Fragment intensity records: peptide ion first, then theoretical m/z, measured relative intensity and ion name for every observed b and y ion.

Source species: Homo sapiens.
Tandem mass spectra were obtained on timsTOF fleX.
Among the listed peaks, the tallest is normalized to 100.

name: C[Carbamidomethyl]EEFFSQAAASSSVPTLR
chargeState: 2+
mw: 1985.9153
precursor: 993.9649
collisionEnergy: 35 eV
masses: [419.123,486.303,585.372,713.260,759.436,846.468,917.505,928.351,1059.579,1315.526]
heights: [69,96,89,44,83,39,82,51,100,70]
label: ["b(3)","y(4)","y(5)","b(5)","y(7)","y(8)","y(9)","b(7)","y(11)","b(12)"]

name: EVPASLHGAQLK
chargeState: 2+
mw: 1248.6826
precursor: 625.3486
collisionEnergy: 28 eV
masses: [516.314,653.373,734.383,853.489,924.526,1021.579,1103.584]
heights: [100,52,90,58,54,64,41]
label: ["y(5)","y(6)","b(7)","y(8)","y(9)","y(10)","b(11)"]

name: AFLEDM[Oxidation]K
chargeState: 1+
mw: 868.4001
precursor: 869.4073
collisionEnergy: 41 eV
masses: [332.197,461.239,538.218,576.266,651.302]
heights: [61,100,48,35,46]
label: ["b(3)","b(4)","y(4)","b(5)","y(5)"]

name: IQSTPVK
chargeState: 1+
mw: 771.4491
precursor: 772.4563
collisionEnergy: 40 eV
masses: [343.234,444.282,531.314,626.351,659.372]
heights: [94,74,83,100,90]
label: ["y(3)","y(4)","y(5)","b(6)","y(6)"]

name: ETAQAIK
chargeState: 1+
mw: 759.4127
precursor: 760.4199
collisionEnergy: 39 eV
masses: [430.193,459.293,501.230,530.330,614.314,631.377]
heights: [60,61,100,76,52,31]
label: ["b(4)","y(4)","b(5)","y(5)","b(6)","y(6)"]

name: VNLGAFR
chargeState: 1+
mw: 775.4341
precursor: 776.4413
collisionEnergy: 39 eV
masses: [327.203,455.261,563.330,602.330,677.373]
heights: [70,100,10,80,52]
label: ["b(3)","b(5)","y(5)","b(6)","y(6)"]

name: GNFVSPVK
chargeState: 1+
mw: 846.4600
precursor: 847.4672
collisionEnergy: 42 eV
masses: [319.140,343.234,418.208,430.266,505.241,529.334,676.403,701.362]
heights: [62,49,27,59,72,100,27,72]
label: ["b(3)","y(3)","b(4)","y(4)","b(5)","y(5)","y(6)","b(7)"]

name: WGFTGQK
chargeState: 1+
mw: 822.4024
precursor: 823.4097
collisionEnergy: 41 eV
masses: [332.193,433.241,492.224,549.246,580.309,637.330,677.304]
heights: [12,100,75,38,81,25,64]
label: ["y(3)","y(4)","b(4)","b(5)","y(5)","y(6)","b(6)"]